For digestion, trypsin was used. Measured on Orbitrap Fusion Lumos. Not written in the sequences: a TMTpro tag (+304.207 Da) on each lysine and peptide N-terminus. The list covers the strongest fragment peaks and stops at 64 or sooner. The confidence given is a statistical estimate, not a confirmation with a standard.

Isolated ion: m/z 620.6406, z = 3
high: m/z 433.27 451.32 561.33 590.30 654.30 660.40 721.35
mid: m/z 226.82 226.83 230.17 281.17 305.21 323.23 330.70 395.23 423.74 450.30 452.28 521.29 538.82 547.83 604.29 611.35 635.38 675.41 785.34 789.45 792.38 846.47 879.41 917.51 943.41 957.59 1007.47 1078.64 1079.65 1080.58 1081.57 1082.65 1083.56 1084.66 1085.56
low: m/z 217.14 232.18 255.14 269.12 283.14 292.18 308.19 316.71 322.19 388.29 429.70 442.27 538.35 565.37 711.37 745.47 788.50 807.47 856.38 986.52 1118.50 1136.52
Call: QQVEGASAMGQM[Oxidation]FR
Certainty: 98%
Chemical formula: C71[13C]7H127N21[15N]2O25S2
Precursor mass error: +0.5 ppm
Matched intensity: 44%
Bond coverage: 10 of 13
Stretches of unproven order: G10-M12, F13-R14
Peak labels: y2 = 322.19; y5 = 654.30; y6 = 785.34; y7 = 856.38; y8 = 943.41; b1 = 433.27; b2 = 561.33; b3 = 660.40; b4 = 789.45; b5 = 846.47; b6 = 917.51; y5-CH4SO = 590.30; y6-CH4SO = 721.35; y7-CH4SO = 792.38; y8-CH4SO = 879.41; y10-CH4SO = 1007.47; y11-CH4SO = 1136.52; b7-H2O = 986.52; cleaved tag = 305.21